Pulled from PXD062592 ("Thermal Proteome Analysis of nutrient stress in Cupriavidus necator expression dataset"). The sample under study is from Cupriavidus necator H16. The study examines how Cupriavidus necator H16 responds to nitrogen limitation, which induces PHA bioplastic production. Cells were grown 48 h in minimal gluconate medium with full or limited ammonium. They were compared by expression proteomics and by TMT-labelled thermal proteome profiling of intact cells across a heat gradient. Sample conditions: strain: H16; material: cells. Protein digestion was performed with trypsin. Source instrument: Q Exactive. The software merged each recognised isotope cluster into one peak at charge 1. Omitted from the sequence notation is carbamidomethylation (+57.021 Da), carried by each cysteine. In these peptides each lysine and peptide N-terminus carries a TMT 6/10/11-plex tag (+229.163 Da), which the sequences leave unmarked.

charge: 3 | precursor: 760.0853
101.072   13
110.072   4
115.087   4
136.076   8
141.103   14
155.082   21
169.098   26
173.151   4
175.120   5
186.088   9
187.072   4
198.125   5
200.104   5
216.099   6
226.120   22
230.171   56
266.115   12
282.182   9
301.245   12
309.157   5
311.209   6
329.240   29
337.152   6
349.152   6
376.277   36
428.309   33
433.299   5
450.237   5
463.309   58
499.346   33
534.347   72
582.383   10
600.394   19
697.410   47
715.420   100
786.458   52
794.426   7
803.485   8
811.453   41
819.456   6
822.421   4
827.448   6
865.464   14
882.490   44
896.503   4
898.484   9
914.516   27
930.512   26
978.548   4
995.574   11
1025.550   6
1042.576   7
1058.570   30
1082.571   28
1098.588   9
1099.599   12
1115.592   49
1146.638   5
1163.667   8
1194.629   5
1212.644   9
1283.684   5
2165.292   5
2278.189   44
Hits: {"VVATDAQQGP(ox)ALANYASK": "50%", "none of these": "50%"}
Precursor neutral mass: 2277.234 Da
Peaks accounted for: 376.277 (y1+) | 463.309 (y2+) | 534.347 (y3+) | 697.410 (y4+) | 811.453 (y5+) | 882.490 (y6+) | 995.574 (y7+) | 329.240 (b1+) | 428.309 (b2+) | 499.346 (b3+) | 600.394 (b4+) | 715.420 (b5+) | 786.458 (b6+) | 914.516 (b7+) | 1042.576 (b8+) | 1099.599 (b9+) | 1212.644 (b10+) | 1283.684 (b11+) | 794.426 (y5-NH3+) | 865.464 (y6-NH3+) | 978.548 (y7-NH3+) | 582.383 (b4-H2O+) | 896.503 (b7-H2O+) | 1025.550 (b8-NH3+) | 1082.571 (b9-NH3+) | 1194.629 (b10-H2O+) | 301.245 (a1+) | 186.088 (int(QG)) | 187.072 (int(DA)) | 200.104 (int(AQ)) | 349.152 (int(ANY)) | 101.072 (immonium Q) | 136.076 (immonium Y) | 230.171 (intact tag)